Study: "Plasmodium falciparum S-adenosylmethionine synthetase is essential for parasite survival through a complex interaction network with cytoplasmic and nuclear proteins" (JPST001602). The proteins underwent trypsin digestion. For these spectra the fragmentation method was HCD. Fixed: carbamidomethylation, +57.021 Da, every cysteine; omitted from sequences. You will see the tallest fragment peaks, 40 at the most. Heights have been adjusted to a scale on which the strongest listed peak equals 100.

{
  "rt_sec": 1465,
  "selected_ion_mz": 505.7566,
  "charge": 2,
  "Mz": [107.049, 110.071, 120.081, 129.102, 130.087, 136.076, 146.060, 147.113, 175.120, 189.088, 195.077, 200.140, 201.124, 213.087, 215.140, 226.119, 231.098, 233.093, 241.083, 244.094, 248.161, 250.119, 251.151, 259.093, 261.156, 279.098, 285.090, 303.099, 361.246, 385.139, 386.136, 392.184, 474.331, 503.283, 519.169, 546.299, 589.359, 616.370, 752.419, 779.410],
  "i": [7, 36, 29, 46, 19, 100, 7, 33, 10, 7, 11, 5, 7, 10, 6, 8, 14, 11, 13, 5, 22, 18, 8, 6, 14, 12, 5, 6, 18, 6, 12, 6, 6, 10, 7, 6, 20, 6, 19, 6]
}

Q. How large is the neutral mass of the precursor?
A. The m/z less the proton mass (1.00728), all multiplied by 2, is 1009.499 Da.

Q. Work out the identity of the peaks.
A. 147.113 -> y1; 248.161 -> y2; 361.246 -> y3; 474.331 -> y4; 589.359 -> y5; 752.419 -> y6; 259.093 -> b2; 129.102 -> y1-H2O; 130.087 -> y1-NH3; 241.083 -> b2-H2O; 519.169 -> b4-H2O; 231.098 -> a2; 215.140 -> int. LT; 279.098 -> int. YD; 392.184 -> int. YDI; 136.076 -> imm(Y)

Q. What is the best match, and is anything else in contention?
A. EEYDILTK - 0.99

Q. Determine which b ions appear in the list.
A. b2.

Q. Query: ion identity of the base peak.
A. m/z 136.076: imm(Y), the immonium ion of tyrosine.

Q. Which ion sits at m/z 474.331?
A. You are looking at y4 at m/z 474.331, which corresponds to the last 4 residues (ILTK), charge 1+.

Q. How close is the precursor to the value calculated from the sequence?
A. Error +1.8 ppm vs. calculated m/z 505.7557.